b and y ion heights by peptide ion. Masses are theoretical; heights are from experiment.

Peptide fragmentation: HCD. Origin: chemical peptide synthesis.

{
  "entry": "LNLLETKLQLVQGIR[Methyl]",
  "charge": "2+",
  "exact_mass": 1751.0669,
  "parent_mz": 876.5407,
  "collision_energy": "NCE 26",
  "moz": [189.135,228.134,341.218,359.240,454.302,487.299,583.345,585.372,586.367,649.893,684.393,699.451,706.435,762.977,819.999,827.510,925.572,940.594,1053.630,1068.689,1166.714,1169.736,1298.779,1411.863],
  "intensity": [38.0,28.0,53.0,26.0,13.0,25.0,14.0,13.0,29.0,12.0,10.0,23.0,28.0,34.0,9.0,61.0,46.0,100.0,8.0,36.0,13.0,86.0,49.0,14.0],
  "label": ["y1","b2","b3","y3","b4","y4","b5","y10++","y5","y11++","b6","y6","y12++","y13++","y14++","y7","b8","y8","b9","y9","b10","y10","y11","y12"]
}

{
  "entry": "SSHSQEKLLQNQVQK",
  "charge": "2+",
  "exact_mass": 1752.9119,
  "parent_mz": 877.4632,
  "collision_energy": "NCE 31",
  "moz": [147.113,275.171,312.130,374.240,399.162,502.298,527.221,616.341,626.818,656.263,690.847,721.902,740.381,744.400,784.358,790.431,804.410,833.947,857.484,897.442,970.568,1010.527,1098.663,1138.585,1227.706,1252.628,1355.764,1380.687,1442.796,1479.755,1607.814],
  "intensity": [19.0,57.0,60.0,50.0,39.0,23.0,26.0,53.0,7.0,64.0,43.0,36.0,47.0,51.0,42.0,100.0,35.0,12.0,71.0,52.0,67.0,60.0,51.0,42.0,40.0,22.0,28.0,33.0,51.0,43.0,7.0],
  "label": ["y1","y2","b3","y3","b4","y4","b5","y5","b11++","b6","b12++","y12++","b13++","y6","b7","y13++","b14++","y14++","y7","b8","y8","b9","y9","b10","y10","b11","y11","b12","y12","b13","b14"]
}

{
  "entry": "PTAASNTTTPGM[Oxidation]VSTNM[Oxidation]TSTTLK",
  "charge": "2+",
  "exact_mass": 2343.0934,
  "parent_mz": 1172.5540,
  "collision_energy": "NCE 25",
  "moz": [147.113,260.197,270.145,341.182,361.245,428.214,462.292,542.257,549.324,643.305,650.372,744.352,750.358,797.407,845.400,911.450,942.453,999.474,1002.467,1012.498,1037.985,1073.504,1099.530,1124.028,1146.510,1198.598,1245.578,1332.610,1345.634,1402.655,1499.708,1600.756,1701.803,1802.851,1916.894],
  "intensity": [1.0,3.0,5.0,10.0,5.0,6.0,4.0,7.0,5.0,10.0,4.0,12.0,4.0,2.0,47.0,5.0,1.0,1.0,2.0,4.0,4.0,4.0,20.0,1.0,7.0,9.0,10.0,2.0,1.0,3.0,100.0,17.0,9.0,6.0,1.0],
  "label": ["y1","y2","b3","b4","y3","b5","y4","b6","y5","b7","y6","b8","y14++","y7","b9","y8","b10","b11","y19++","y9","y20++","y21++","y10","y22++","b12","y11","b13","b14","y12","y13","y14","y15","y16","y17","y18"]
}

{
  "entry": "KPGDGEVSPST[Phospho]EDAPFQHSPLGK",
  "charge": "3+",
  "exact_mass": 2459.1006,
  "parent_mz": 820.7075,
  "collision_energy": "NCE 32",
  "moz": [147.113,204.134,226.155,317.218,398.203,414.271,457.248,501.303,505.775,541.293,584.267,598.807,638.362,683.336,766.421,770.368,913.489,954.453,1010.542,1081.579,1166.510,1196.606,1325.648],
  "intensity": [24.0,41.0,20.0,6.0,12.0,48.0,5.0,33.0,84.0,65.0,13.0,14.0,28.0,32.0,16.0,100.0,20.0,17.0,93.0,30.0,9.0,18.0,6.0],
  "label": ["y1","y2","b2","y3","b4","y4","y8++","y5","y9++","y10++","b6","y11++","y6","b7","y7","b8","y8","b10","y9","y10","y22++","y11","y12"]
}

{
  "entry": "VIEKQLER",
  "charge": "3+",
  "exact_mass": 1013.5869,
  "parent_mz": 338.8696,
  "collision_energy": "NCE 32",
  "moz": [175.119,213.160,304.162,337.203,401.725,417.246,458.267,545.304,673.399,802.442],
  "intensity": [81.0,5.0,27.0,12.0,4.0,58.0,2.0,100.0,58.0,34.0],
  "label": ["y1","b2","y2","y5++","y6++","y3","y7++","y4","y5","y6"]
}

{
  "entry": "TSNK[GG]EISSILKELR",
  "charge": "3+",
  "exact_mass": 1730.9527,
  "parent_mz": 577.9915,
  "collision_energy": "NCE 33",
  "moz": [175.119,189.087,273.174,288.203,303.130,329.716,386.258,417.246,429.774,473.290,529.832,545.268,545.341,594.353,658.425,674.310,715.422,771.509,772.444,815.960,858.541,945.573,961.458,1058.657,1074.543,1187.699],
  "intensity": [11.0,27.0,8.0,48.0,2.0,13.0,7.0,42.0,12.0,42.0,30.0,6.0,78.0,65.0,100.0,15.0,53.0,23.0,50.0,18.0,30.0,59.0,9.0,26.0,4.0,24.0],
  "label": ["y1","b2","y4++","y2","b3","y5++","y6++","y3","y7++","y8++","y9++","b4","y4","y10++","y5","b5","y11++","y6","y12++","y13++","y7","y8","b8","y9","b9","y10"]
}

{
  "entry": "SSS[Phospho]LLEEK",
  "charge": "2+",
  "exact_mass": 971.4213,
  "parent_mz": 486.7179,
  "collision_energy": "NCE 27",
  "moz": [147.113,175.071,259.645,276.155,342.070,405.198,443.202,518.282,631.366,798.365,885.396],
  "intensity": [36.0,45.0,2.0,42.0,9.0,43.0,9.0,100.0,54.0,47.0,8.0],
  "label": ["y1","b2","y4++","y2","b3","y3","y7++","y4","y5","y6","y7"]
}

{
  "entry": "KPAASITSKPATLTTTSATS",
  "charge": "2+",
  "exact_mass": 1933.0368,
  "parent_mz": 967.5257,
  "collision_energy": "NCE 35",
  "moz": [106.050,207.098,226.155,278.135,297.192,365.167,368.229,455.261,526.809,568.345,577.332,633.874,669.393,684.398,734.922,756.425,785.446,828.962,864.481,884.520,915.004,1050.531,1052.610,1153.658,1266.742,1367.789],
  "intensity": [3.0,31.0,53.0,3.0,44.0,5.0,66.0,38.0,5.0,100.0,13.0,18.0,66.0,14.0,16.0,69.0,7.0,10.0,6.0,89.0,5.0,12.0,18.0,14.0,13.0,9.0],
  "label": ["y1","y2","b2","y3","b3","y4","b4","b5","b11++","b6","b12++","b13++","b7","b14++","b15++","b8","b16++","b17++","b18++","b9","b19++","y11","b11","b12","b13","b14"]
}

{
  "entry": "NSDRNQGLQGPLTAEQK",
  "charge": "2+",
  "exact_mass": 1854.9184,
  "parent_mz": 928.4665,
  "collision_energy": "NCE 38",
  "moz": [147.113,202.082,275.171,404.214,473.210,475.251,507.242,535.752,576.299,587.253,691.345,715.312,770.416,772.333,786.436,843.457,871.445,885.417,1013.476,1070.497,1141.621,1167.550,1280.634,1381.682,1452.719,1581.762],
  "intensity": [31.0,4.0,44.0,22.0,17.0,43.0,4.0,24.0,36.0,18.0,3.0,28.0,5.0,31.0,16.0,26.0,3.0,67.0,100.0,86.0,4.0,4.0,22.0,13.0,4.0,15.0],
  "label": ["y1","b2","y2","y3","b4","y4","b9++","b10++","y5","b5","b13++","b6","y14++","b7","y7","y8","y16++","b8","b9","b10","y11","b11","b12","b13","b14","b15"]
}

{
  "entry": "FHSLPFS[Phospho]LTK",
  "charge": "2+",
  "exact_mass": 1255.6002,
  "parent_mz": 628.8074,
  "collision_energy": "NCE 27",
  "moz": [147.113,248.160,285.135,361.245,372.167,485.251,528.243,555.273,772.364,885.448,972.480],
  "intensity": [15.0,5.0,100.0,3.0,22.0,14.0,7.0,20.0,26.0,11.0,55.0],
  "label": ["y1","y2","b2","y3","b3","b4","y4","y9++","y6","y7","y8"]
}

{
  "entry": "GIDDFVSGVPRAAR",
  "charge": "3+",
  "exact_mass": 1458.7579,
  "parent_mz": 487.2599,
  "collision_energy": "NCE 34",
  "moz": [171.113,175.119,285.677,286.140,317.193,335.211,363.722,401.167,407.238,456.772,530.307,570.347,587.820,645.333,726.437,813.469],
  "intensity": [16.0,11.0,5.0,4.0,2.0,2.0,7.0,1.0,28.0,35.0,57.0,4.0,39.0,100.0,2.0,4.0],
  "label": ["b2","y1","y5++","b3","y3","y6++","y7++","b4","y8++","y9++","y10++","y5","y11++","y12++","y7","y8"]
}